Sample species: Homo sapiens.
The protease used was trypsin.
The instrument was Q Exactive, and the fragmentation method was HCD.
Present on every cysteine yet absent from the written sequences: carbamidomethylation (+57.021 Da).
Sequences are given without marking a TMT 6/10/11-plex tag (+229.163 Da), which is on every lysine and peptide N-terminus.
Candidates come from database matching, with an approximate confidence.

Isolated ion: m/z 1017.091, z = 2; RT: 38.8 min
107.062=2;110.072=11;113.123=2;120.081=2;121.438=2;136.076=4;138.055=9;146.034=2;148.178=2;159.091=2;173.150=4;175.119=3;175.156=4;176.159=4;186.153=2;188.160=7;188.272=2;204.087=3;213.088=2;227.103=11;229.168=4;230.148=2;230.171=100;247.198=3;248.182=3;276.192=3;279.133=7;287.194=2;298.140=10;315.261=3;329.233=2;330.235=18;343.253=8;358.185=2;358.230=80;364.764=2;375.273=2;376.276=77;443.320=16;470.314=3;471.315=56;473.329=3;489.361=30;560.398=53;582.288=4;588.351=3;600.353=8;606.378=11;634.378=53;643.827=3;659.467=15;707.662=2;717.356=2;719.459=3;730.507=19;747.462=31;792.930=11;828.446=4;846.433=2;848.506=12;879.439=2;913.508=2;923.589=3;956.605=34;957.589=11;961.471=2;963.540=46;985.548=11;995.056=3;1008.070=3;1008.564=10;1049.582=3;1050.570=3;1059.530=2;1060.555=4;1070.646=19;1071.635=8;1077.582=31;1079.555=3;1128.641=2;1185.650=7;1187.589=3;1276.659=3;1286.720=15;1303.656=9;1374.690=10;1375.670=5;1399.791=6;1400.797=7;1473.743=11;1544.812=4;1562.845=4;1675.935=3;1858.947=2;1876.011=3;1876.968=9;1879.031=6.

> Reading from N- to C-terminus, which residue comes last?
K, that is, lysine.

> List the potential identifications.
  QIYLTDNPEAVAIK: high

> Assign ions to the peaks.
376.28,y1
489.36,y2
560.40,y3
659.47,y4
730.51,y5
956.61,y7
1070.65,y8
1185.65,y9
1286.72,y10
1399.79,y11
1562.85,y12
1675.94,y13
358.23,b1
471.32,b2
634.38,b3
747.46,b4
848.51,b5
963.54,b6
1077.58,b7
1303.66,b9
1374.69,b10
1544.81,b12
1060.56,b7-NH3
330.24,a1
443.32,a2
606.38,a3
1049.58,a7
1008.07,prec-H2O^2
1008.56,prec-NH3^2
227.10,int PE
298.14,int PEA
136.08,imm Y
230.17,tag ion
1400.80,y11 iso1

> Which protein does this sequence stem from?
DCC-interacting protein 13-beta (APPL2, Q8NEU8), residues 376 to 389.